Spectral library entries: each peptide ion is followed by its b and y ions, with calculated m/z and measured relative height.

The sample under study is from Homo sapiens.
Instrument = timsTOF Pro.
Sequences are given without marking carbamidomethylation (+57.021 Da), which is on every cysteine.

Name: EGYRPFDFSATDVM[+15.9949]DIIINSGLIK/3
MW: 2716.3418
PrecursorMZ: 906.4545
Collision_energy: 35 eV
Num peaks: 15
517.3344 100 y5
616.8496 91 y11^2
631.3774 52 y6
636.2882 50 b11^2
693.8017 98 b12^2
744.4614 55 y7
857.5455 95 y8
865.3839 27 b7
874.3671 72 b15^2
987.4511 43 b17^2
1085.6565 44 y10
1099.4844 25 b9
1170.5215 8 b10
1232.6919 43 y11
1271.5691 16 b11

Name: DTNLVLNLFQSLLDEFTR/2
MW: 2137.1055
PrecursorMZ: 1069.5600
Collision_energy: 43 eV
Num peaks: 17
276.1666 45 y2
331.1248 6 b3
423.2350 18 y3
444.2089 58 b4
543.2773 37 b5
552.2776 55 y4
656.3614 45 b6
667.3046 65 y5
770.4043 24 b7
780.3887 21 y6
883.4883 5 b8
893.4727 21 y7
980.5048 21 y8
1030.5568 26 b9
1108.5634 100 y9
1158.6154 33 b10
1255.6317 30 y10

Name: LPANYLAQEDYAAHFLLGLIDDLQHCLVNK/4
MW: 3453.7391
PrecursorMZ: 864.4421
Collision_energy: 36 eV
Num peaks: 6
633.3389 86 y5
743.4086 8 b7
770.3978 54 y6
898.4564 87 y7
909.4465 100 b16^2
965.9885 38 b17^2